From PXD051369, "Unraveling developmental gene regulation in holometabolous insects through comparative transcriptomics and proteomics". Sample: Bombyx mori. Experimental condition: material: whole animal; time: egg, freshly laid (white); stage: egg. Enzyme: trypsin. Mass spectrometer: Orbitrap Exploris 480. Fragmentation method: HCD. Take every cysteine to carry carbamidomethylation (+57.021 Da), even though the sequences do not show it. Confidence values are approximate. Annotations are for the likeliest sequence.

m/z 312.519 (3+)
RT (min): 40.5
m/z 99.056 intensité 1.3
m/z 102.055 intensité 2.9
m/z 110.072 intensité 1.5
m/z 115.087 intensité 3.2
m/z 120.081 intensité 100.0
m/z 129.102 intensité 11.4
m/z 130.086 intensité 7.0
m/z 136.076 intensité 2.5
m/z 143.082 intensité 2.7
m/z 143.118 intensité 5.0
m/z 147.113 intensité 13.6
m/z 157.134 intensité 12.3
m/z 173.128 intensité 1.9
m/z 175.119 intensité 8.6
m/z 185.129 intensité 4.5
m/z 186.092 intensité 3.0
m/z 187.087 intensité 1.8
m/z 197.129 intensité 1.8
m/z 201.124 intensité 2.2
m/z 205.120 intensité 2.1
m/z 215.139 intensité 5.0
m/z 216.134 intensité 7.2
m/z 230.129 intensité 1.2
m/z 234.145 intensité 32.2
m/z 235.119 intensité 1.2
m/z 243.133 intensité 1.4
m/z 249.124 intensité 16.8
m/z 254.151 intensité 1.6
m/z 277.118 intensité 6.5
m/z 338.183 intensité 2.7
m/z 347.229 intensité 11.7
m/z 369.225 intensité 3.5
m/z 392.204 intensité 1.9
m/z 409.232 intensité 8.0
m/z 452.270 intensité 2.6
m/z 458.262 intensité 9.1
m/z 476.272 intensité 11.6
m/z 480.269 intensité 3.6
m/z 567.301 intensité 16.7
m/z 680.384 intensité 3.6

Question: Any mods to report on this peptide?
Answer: No reportable modification.

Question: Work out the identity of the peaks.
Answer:
* 175.119 = y1
* 409.232 = y3
* 205.120 = y3^2+
* 480.269 = y4
* 567.301 = y5
* 680.384 = y6
* 185.129 = b2
* 392.204 = y3-NH3
* 157.134 = a2
* 110.072 = immonium H

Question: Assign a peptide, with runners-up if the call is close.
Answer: LAALSAPHR
Chance of being right: 0.99
Alternatives: none close

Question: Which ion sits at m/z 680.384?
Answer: The peak at m/z 680.384 comes from y6, that is, the last 6 residues (LSAPHR), charge 1+.

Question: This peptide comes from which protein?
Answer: Exportin-2 (A0A8R2ANK0), residues 943 to 951.

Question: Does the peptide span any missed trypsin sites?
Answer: The peptide contains none.